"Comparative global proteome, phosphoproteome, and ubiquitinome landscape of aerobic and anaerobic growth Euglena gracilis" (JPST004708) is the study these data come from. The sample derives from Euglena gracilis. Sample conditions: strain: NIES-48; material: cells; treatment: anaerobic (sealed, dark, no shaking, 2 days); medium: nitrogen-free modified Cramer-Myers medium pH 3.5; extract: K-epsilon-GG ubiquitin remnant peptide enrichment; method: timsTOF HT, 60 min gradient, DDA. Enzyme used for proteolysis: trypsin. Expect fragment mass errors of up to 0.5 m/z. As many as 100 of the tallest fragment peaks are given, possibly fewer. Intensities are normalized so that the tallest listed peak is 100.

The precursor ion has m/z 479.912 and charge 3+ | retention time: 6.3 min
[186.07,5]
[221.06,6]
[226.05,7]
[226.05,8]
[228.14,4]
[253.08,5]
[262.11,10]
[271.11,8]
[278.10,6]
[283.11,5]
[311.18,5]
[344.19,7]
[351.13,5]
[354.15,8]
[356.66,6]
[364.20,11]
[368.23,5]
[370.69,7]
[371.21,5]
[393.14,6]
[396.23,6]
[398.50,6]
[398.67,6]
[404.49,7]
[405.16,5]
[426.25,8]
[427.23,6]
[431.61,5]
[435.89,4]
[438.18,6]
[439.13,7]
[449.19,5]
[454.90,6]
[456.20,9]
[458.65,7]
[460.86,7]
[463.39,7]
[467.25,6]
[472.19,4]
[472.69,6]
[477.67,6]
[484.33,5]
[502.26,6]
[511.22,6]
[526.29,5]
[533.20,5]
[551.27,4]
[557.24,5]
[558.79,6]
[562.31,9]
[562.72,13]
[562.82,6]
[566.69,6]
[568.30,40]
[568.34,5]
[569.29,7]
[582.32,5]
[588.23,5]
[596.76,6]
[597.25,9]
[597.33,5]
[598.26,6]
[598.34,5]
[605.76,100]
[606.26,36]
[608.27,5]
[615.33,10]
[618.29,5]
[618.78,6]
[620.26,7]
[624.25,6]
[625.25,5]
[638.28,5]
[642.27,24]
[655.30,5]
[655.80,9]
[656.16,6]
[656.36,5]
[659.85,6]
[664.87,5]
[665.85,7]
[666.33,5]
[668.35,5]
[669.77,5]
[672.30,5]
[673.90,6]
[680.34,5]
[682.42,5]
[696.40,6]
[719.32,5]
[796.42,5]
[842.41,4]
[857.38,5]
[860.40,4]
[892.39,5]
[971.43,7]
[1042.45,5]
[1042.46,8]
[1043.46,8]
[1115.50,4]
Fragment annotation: 262.11 -> y2 +DK; 456.20 -> y4 +HG; 642.27 -> y5 +W; 857.38 -> y7 +SQ; 971.43 -> y8 +N; 1042.46 -> y9 +A; 605.76 -> y11++ +PA; 655.80 -> y12++ +V; 228.14 -> b2 +KV; 396.23 -> b4 +PA; 467.25 -> b5 +A; 668.35 -> b7 +NS; 796.42 -> b8 +Q; 438.18 -> y4-H2O; 624.25 -> y5-H2O; 597.25 -> y11-NH3++ or y11-H2O++
Leading candidate: KVPAANSQWHGDK - 99%
Elemental formula: C63H96N20O19
Matched intensity: 28%
Cleavages seen: 9 of 12
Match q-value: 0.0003
Neutral mass: 1436.714 Da